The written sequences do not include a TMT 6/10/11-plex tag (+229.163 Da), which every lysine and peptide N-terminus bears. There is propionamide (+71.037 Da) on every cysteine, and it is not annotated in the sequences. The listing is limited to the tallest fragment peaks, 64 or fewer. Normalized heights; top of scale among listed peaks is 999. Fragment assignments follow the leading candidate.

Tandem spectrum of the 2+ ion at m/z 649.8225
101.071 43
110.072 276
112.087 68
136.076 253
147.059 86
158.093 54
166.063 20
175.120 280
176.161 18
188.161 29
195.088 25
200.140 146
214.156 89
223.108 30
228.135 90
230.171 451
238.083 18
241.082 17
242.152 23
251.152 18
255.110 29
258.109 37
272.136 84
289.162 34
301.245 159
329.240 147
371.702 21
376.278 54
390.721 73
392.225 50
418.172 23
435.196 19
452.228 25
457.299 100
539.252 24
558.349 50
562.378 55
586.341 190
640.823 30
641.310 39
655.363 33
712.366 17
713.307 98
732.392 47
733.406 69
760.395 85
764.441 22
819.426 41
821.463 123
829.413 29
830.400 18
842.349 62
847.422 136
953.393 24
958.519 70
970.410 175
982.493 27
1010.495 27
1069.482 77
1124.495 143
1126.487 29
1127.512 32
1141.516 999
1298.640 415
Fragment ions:
101.071 imm. Q
112.087 imm. R-17
136.076 imm. Y
158.093 y1-17
175.120 y1
230.171 cleaved tag
272.136 y2-17
289.162 y2
301.245 a1
329.240 b1
435.196 y3-17
452.228 y3
457.299 b2
558.349 a3
586.341 b3
640.823 precursor-18(2+)
641.310 precursor-17(2+)
713.307 y5
732.392 a4
760.395 b4
819.426 a5
829.413 b5-18
830.400 b5-17
842.349 y6
847.422 b5
970.410 y7
982.493 a6
1010.495 b6
1298.640 precursor
Possible identities: {"VQECSYNR": "99%"}
Molecular formula: C51[13C]4H88N15[15N]O18S
Explained intensity: 52%
Backbone bonds with an ion: 7 of 7
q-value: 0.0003
From protein: Plakophilin-4 (Pkp4, Q68FH0)
Measured neutral mass: 1297.630 Da

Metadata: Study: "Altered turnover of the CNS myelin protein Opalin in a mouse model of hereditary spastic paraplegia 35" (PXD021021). The biological source of the sample is Mus musculus. Myelin purified from brain by sucrose gradient; acetone precipitation, DTT reduction, acrylamide alkylation, trypsin digestion, TMTsixplex labelling, OFFGEL fractionation (12 fractions), StageTip desalting; Easy-nLC C18 60 min gradient, Orbitrap Velos HCD top10. Sample conditions: material: brain myelin; mixed conditions: wild type and FA2H knockout at 6, 13 and 17 months. Peptides were generated by digestion with trypsin. The instrument in this experiment was LTQ Orbitrap Velos. Processing: isotope clusters collapsed and converted to charge 1; other peaks left as measured.